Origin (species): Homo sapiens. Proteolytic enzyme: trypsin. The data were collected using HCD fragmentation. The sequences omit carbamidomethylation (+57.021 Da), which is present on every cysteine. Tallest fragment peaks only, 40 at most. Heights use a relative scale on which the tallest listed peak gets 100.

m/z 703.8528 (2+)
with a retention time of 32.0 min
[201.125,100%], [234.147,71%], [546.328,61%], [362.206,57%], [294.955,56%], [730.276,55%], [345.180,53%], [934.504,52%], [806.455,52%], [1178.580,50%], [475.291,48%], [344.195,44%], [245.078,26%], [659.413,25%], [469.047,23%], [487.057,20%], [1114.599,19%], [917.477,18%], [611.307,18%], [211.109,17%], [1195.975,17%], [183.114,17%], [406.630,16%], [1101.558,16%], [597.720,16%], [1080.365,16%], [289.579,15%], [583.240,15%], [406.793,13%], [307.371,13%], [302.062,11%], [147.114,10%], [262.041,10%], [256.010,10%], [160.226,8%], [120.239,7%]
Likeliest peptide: EVDEQM[Oxidation]LAIQSK (confidence 90%)
Modifications: oxidation on M6 | Formula: C58H99N15O23S | Precursor error: +10.8 ppm | Bond coverage: 9 of 11 | Neutral mass: 1405.691 Da
Ion assignments:
[201.125,100%] (a_2), [234.147,71%] (y_2), [546.328,61%] (y_5), [362.206,57%] (y_3), [294.955,56%] (?), [730.276,55%] (b_6-H2O), [345.180,53%] (y_3-NH3), [934.504,52%] (y_8), [806.455,52%] (y_7), [1178.580,50%] (y_10), [475.291,48%] (y_4), [344.195,44%] (y_3-H2O), [245.078,26%] (int(DE)), [659.413,25%] (y_6), [469.047,23%] (?), [487.057,20%] (?), [1114.599,19%] (?), [917.477,18%] (y_8-NH3), [611.307,18%] (?), [211.109,17%] (b_2-H2O), [1195.975,17%] (?), [183.114,17%] (?), [406.630,16%] (?), [1101.558,16%] (?), [597.720,16%] (?), [1080.365,16%] (?), [289.579,15%] (?), [583.240,15%] (b_5-H2O), [406.793,13%] (?), [307.371,13%] (?), [302.062,11%] (?), [147.114,10%] (y_1), [262.041,10%] (?), [256.010,10%] (?), [160.226,8%] (?), [120.239,7%] (?)